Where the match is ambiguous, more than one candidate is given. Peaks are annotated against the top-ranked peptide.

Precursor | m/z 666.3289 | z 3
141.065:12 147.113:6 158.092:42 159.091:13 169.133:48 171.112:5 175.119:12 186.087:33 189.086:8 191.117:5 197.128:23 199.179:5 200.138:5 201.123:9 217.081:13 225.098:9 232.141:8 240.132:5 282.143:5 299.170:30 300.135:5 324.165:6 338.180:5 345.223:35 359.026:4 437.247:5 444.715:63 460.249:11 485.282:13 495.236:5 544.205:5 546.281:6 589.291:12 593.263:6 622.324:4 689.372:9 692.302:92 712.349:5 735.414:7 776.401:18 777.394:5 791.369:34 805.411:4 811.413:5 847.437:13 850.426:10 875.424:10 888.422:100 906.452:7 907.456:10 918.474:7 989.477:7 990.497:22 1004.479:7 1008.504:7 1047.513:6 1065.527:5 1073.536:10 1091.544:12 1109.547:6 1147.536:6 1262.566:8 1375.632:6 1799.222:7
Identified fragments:
  175.119 y1
  232.141 y2
  345.223 y3
  460.249 y4
  589.291 y5
  692.302 y6
  791.369 y7
  888.422 y8
  444.715 y8++
  989.477 y9
  495.236 y9++
  1147.536 y11
  1262.566 y12
  1375.632 y13
  906.452 y17++
  186.087 b2
  299.170 b3
  622.324 b6
  735.414 b7
  850.426 b8
  907.456 b9
  1008.504 b10
  1109.547 b11
  282.143 b3-NH3
  990.497 b10-H2O
  1091.544 b11-H2O
  546.281 b11-H2O++
  158.092 a2
  169.133 int. PV-CO
  171.112 int. IG
  197.128 int. PV
  225.098 int. SH
  300.135 int. PVC
  324.165 int. VSH
  338.180 int. SHL
  437.247 int. LVSH
  544.205 int. PVCED
Best match: NALVSHLDGTTPVCEDIGR
Est. probability: 0.99
Chemical formula: C83H137N25O30S; Intensity explained: 77%; Bond coverage: 15 of 18; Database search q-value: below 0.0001; Taxon: Homo sapiens

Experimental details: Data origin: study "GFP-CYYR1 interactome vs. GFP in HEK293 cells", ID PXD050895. Sample from Homo sapiens. Sample conditions: strain: HEK293; material: cell lysate; extract: GFP-Trap affinity pull-down. Digest: trypsin. Instrument: Q Exactive HF-X, HCD.